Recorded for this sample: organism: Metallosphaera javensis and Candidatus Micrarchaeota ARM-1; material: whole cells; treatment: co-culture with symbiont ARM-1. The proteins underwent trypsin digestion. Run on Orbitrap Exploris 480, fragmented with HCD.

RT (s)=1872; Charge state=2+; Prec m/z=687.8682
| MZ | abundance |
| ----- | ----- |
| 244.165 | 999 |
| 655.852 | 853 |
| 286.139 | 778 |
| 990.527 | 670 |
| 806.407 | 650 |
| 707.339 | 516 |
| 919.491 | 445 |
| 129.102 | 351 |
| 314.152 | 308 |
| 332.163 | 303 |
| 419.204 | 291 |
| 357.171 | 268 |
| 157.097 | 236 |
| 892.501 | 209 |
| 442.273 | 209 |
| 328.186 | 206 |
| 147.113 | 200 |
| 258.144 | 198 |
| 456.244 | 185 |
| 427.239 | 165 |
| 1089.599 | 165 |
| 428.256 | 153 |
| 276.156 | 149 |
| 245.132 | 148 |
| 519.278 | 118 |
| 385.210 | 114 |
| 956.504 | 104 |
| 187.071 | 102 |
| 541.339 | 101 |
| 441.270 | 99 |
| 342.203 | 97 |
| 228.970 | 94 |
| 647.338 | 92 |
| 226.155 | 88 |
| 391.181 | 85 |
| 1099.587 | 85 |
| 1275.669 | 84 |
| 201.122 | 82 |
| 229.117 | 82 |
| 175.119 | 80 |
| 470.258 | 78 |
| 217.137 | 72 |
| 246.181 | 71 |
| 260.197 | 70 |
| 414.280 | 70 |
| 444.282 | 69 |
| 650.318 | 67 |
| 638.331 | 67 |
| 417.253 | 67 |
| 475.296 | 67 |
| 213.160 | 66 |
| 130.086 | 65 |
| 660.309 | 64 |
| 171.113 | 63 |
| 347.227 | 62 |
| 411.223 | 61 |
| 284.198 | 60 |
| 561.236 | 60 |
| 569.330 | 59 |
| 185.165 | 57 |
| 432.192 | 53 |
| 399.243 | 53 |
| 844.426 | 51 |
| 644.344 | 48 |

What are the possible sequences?
VGEVAIVGMKDEK
Assignment confidence: 0.99

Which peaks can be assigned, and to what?
a_2 (129.10), y_1-NH3 (130.09), y_1 (147.11), b_2 (157.10), int VA (171.11), int IV-CO (185.17), int GE (187.07), int EV-CO (201.12), int IV (213.16), int EV (229.12), a_3 (258.14), y_2 (276.16), int VAI (284.20), b_3 (286.14), b_4 (385.21), y_3 (391.18), int GMKD (432.19), b_5 (456.24), y_4 (519.28), b_6 (569.33), y_12^2+ (638.33), y_5 (650.32), y_6 (707.34), y_7 (806.41), y_8 (919.49), y_9 (990.53), y_10 (1089.60), b_11 (1099.59), y_12 (1275.67)

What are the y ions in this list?
y1, y2, y3, y4, y5, y6, y7, y8, y9, y10 and y12.

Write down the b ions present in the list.
b2, b3, b4, b5, b6 and b11.